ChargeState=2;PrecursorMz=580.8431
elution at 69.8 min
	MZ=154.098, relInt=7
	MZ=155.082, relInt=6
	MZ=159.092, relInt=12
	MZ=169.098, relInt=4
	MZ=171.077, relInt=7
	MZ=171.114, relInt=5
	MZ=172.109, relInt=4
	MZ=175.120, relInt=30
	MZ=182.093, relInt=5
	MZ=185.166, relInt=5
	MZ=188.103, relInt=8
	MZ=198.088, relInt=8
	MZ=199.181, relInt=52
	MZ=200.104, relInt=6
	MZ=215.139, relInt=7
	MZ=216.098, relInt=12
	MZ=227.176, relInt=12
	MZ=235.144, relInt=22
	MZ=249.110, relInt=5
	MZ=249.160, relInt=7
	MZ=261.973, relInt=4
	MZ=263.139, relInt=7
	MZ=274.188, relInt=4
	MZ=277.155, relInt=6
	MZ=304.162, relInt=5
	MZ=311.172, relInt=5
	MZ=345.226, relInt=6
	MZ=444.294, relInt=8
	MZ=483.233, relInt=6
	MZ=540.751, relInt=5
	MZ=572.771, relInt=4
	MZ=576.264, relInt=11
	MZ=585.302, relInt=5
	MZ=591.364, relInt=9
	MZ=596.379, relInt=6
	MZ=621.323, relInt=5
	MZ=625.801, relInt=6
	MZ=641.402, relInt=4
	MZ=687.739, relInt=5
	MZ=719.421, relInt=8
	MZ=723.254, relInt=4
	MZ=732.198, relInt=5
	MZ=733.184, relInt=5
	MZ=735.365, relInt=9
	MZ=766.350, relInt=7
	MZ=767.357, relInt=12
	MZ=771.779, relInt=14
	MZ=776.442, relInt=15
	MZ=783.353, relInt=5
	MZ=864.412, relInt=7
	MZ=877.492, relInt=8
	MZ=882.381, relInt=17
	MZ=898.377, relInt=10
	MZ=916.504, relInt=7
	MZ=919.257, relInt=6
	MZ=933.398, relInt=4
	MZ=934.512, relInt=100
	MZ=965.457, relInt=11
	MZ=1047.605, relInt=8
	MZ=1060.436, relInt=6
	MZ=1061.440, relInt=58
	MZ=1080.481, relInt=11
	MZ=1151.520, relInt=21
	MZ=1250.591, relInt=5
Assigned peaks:
| m/z | ion |
|---|---|
| 934.512 | y9 |
| 199.181 | a2 |
| 175.120 | y1 |
| 776.442 | y7 |
| 227.176 | b2 |
| 216.098 | int(GTG) |
| 591.364 | y5 |
| 198.088 | int(GTG-H2O) |
| 1047.605 | y10 |
| 719.421 | y6 |
| 877.492 | y8 |
| 444.294 | y4 |
| 916.504 | y9-H2O |
| 274.188 | y2 |
Matches:
  IIGTGQFGLVR: 99%
Molecular formula: C53H89N15O14 | Mass error: +0.3 ppm | Bond coverage: 9 of 10 | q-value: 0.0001 | Protein match: cGMP-dependent protein kinase (CPKG1, Q695H0) | Residues: 708-718 | Organism: Chlamydomonas reinhardtii

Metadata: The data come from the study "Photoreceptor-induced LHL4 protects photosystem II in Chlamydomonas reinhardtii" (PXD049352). Sample: Chlamydomonas reinhardtii. The digesting enzyme was trypsin. Data acquired on Orbitrap Exploris 480.